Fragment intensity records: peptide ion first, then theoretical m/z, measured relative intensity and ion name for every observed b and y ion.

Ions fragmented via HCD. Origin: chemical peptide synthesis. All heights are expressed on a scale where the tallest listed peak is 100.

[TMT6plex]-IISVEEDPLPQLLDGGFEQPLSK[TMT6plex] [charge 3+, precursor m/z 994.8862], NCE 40
337.226 2 y4²⁺
343.254 31 b1
376.276 24 y1
456.338 29 b2
463.308 38 y2
543.370 34 b3
576.392 10 y3
642.439 27 b4
673.445 100 y4
771.481 34 b5
801.503 9 y5
900.524 21 b6
930.546 9 y6
1015.551 91 b7
1077.614 4 y7
1112.604 18 b8
1134.636 4 y8
1191.657 11 y9
1225.688 31 b9
1306.684 8 y10
1419.768 4 y11
1450.799 1 b11
1532.852 1 y12

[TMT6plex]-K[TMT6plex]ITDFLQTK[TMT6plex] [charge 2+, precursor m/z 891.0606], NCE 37
376.276 53 y1
458.797 16 b4²⁺
477.323 53 y2
532.331 5 b5²⁺
587.428 84 b1
588.873 5 b6²⁺
605.382 32 y3
652.903 11 b7²⁺
700.512 21 b2
718.466 16 y4
801.560 11 b3
865.534 58 y5
916.587 100 b4
980.561 5 y6
1063.655 26 b5
1081.609 21 y7
1176.739 21 b6
1194.693 21 y8
1304.798 16 b7
1405.846 5 b8

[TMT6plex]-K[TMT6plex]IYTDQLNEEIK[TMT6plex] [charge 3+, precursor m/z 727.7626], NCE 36
294.218 3 b1²⁺
350.760 8 b2²⁺
376.276 31 y1
432.291 11 b3²⁺
482.815 7 b4²⁺
489.360 23 y2
540.329 100 b5²⁺
587.428 6 b1
604.358 61 b6²⁺
618.402 18 y3
660.900 21 b7²⁺
700.512 2 b2
717.922 20 b8²⁺
747.445 16 y4
782.443 12 b9²⁺
846.964 13 b10²⁺
861.488 25 y5
863.576 2 b3
903.506 4 b11²⁺
974.572 7 y6
1079.650 11 b5
1102.631 7 y7
1207.709 5 b6
1217.657 3 y8
1318.705 2 y9
1320.793 2 b7

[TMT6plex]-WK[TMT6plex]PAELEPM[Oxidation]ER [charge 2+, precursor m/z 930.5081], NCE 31
175.119 42 y1
304.162 7 y2
416.250 18 b1
535.824 5 b5²⁺
548.250 52 y4
656.887 21 b7²⁺
705.413 7 b8²⁺
722.887 13 y10²⁺
773.507 79 b2
790.376 17 y6
843.452 4 b10²⁺
941.597 7 b4
1070.640 31 b5
1087.509 41 y9
1183.724 13 b6
1312.767 100 b7
1444.767 6 y10
1685.897 7 b10

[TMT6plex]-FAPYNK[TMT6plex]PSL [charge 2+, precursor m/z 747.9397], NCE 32
219.134 1 y2
316.187 12 y3
377.239 71 b1
448.276 100 b2
524.305 6 y7²⁺
545.328 2 b3
559.824 5 y8²⁺
590.350 81 b6²⁺
638.876 3 b7²⁺
673.445 13 y4
682.392 16 b8²⁺
708.392 6 b4
787.488 10 y5
822.435 8 b5
950.551 5 y6
1047.604 50 y7
1118.641 19 y8
1179.693 2 b6

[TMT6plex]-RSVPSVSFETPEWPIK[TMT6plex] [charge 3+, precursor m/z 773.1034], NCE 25
293.710 15 y3²⁺
376.276 16 y1
378.732 2 b5²⁺
386.750 15 y4²⁺
428.266 2 b6²⁺
471.782 3 b7²⁺
489.360 7 y2
499.797 44 y6²⁺
545.316 6 b8²⁺
550.321 11 y7²⁺
572.372 3 b3
586.413 92 y3
609.838 39 b9²⁺
660.361 100 b10²⁺
708.888 3 b11²⁺
756.457 4 b5
855.525 3 b6
866.449 78 b13²⁺
873.469 4 y13²⁺
901.534 6 y5
914.975 4 b14²⁺
942.557 3 b7
971.517 6 b15²⁺
998.587 53 y6
1089.625 3 b8
1099.635 10 y7
1218.668 11 b9
1228.677 3 y8
1319.716 29 b10
1545.811 9 b12
1731.890 3 b13

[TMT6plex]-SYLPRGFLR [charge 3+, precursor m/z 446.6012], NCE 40
175.119 71 y1
288.203 8 y2
317.202 65 b1
373.227 11 y6²⁺
423.755 13 b5²⁺
429.769 6 y7²⁺
435.271 5 y3
452.266 54 b6²⁺
480.266 100 b2
492.293 40 y4
511.301 9 y8²⁺
525.800 11 b7²⁺
593.350 36 b3
690.402 1 b4
745.447 3 y6

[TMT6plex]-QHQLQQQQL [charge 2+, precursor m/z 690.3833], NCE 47
132.102 6 y1
260.160 2 y2
358.229 75 b1
368.719 16 b4²⁺
432.748 10 b5²⁺
495.288 100 b2
496.777 1 b6²⁺
623.346 61 b3
736.430 19 b4
864.489 8 b5
992.547 1 b6

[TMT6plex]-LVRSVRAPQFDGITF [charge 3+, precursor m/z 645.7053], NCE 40
166.086 100 y1
267.134 65 y2
299.716 8 b3²⁺
343.254 12 b1
392.766 1 b5²⁺
442.323 7 b2
470.816 14 b6²⁺
506.335 5 b7²⁺
554.861 12 b8²⁺
598.424 4 b3
618.891 7 b9²⁺
692.425 12 b10²⁺
749.938 98 b11²⁺
778.449 91 b12²⁺
784.524 1 b5
834.991 7 b13²⁺

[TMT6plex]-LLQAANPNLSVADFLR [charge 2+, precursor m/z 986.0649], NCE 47
175.119 60 y1
288.203 8 y2
343.254 100 b1
435.271 64 y3
456.338 52 b2
517.785 2 y9²⁺
550.298 5 y4
584.397 58 b3
621.336 4 y5
655.434 30 b4
720.404 2 y6
726.471 16 b5
807.436 3 y7
840.514 19 b6
920.520 3 y8
1034.563 1 y9
1051.610 2 b8
1131.616 5 y10
1316.696 1 y12
1387.733 2 y13

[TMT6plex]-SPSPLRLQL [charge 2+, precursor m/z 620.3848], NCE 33
132.102 2 y1
260.160 8 y2
317.202 100 b1
373.245 3 y3
434.266 38 b6²⁺
462.287 3 y8²⁺
490.808 10 b7²⁺
501.287 31 b3
529.346 3 y4
554.837 44 b8²⁺
711.424 11 b5
739.482 8 y6
826.515 5 y7
923.567 77 y8

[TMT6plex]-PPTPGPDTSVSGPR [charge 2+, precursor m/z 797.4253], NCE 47
175.119 43 y1
272.172 25 y2
327.223 18 b1
329.193 30 y3
416.225 23 y4
424.276 9 b2
515.294 17 y5
525.323 65 b3
602.326 19 y6
679.398 21 b5
703.373 100 y7
891.477 9 b7
915.453 7 y9
972.474 9 y10
1069.527 19 y11
1267.628 11 y13

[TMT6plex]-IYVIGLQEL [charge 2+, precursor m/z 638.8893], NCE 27
132.102 11 y1
261.145 14 y2
343.254 6 b1
389.203 14 y3
506.318 5 b2
605.386 35 b3
672.393 2 y6
718.470 57 b4
775.492 100 b5
888.576 73 b6
1016.634 47 b7
1145.677 4 b8

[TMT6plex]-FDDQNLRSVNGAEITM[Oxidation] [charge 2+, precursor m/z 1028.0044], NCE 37
166.053 18 y1
267.101 32 y2
377.239 21 b1
492.266 67 b2
603.309 20 b8²⁺
607.292 99 b3
652.843 27 b9²⁺
709.865 16 b10²⁺
735.351 12 b4
738.376 11 b11²⁺
773.894 22 b12²⁺
838.416 100 b13²⁺
849.394 23 b5
894.958 22 b14²⁺
945.481 12 b15²⁺
962.478 19 b6
1118.579 5 b7